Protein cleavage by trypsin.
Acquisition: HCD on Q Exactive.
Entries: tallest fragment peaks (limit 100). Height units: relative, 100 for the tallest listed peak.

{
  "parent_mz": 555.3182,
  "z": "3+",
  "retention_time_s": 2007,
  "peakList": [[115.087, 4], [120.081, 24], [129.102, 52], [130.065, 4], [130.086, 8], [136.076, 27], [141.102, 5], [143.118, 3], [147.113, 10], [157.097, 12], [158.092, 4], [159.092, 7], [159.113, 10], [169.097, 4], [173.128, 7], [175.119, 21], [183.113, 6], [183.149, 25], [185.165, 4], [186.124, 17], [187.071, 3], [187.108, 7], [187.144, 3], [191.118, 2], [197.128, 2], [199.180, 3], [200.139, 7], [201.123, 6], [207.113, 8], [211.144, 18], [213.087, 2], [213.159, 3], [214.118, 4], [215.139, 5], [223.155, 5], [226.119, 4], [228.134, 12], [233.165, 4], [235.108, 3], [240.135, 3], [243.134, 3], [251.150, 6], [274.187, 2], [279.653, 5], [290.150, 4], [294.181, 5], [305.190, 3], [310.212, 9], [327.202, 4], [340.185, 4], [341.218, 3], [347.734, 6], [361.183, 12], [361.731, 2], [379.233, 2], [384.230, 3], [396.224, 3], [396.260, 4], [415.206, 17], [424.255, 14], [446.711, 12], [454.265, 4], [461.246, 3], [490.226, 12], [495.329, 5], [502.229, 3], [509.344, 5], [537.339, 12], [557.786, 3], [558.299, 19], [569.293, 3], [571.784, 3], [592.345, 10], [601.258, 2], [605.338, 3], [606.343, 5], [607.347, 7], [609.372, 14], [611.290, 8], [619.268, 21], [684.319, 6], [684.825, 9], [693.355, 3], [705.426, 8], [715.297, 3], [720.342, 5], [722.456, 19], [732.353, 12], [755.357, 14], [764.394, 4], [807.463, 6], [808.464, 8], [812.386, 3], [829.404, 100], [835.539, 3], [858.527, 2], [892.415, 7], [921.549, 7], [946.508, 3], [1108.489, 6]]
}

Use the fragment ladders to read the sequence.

With a charge of 3+, the precursor at m/z 555.3182 amounts to 1662.933 Da as a neutral molecule.

y series, read from the C-terminus, starting from water plus a proton (19.018):
y1 175.119: +156.101 = R
y? 361.183: +186.064 = perhaps W, or A + D, or E + G (order unknown)
y? 490.226: +129.043 = E
y? 619.268: +129.042 = E
y? 732.353: +113.085 = L/I
y? 829.404: +97.051 = P
End of the y ladder to MH+: 834.54 = a gap that this step does not resolve

Stepping through the b ions from the N-terminus, beginning from a proton (1.007):
b2 186.124: +185.117 = perhaps G + K (order unknown)
b4 396.260: +210.136 = perhaps L/I + P (order unknown)
b5 495.329: +99.069 = V
b6 609.372: +114.043 = N
b7 722.456: +113.084 = L/I
b8 835.539: +113.083 = L/I

From these steps alone: [185.117 Da][210.136 Da]VNLLPLEE[186.064 Da]R. Any L could be I.

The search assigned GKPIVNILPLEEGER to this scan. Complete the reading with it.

- GK: calculated 185.116, observed 185.117
- PI: calculated 210.137, observed 210.136
- GE: calculated 186.064, observed 186.064
Its calculated mass is 1662.930 Da, and the precursor gives 1662.933.

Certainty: 99%
Peak labels: 175.119 y_1+, 361.183 y_3+, 490.226 y_4+, 619.268 y_5+, 732.353 y_6+, 829.404 y_7+, 415.206 y_7++, 186.124 b_2+, 396.260 b_4+, 495.329 b_5+, 609.372 b_6+, 305.190 b_6++, 722.456 b_7+, 361.731 b_7++, 835.539 b_8+, 158.092 y_1-NH3+, 601.258 y_5-H2O+, 169.097 b_2-NH3+, 379.233 b_4-NH3+, 592.345 b_6-NH3+, 705.426 b_7-NH3+, 310.212 int. PIV, 327.202 int. IVN, 340.185 int. PLE, 341.218 int. NIL, 424.255 int. PIVN, 537.339 int. PIVNI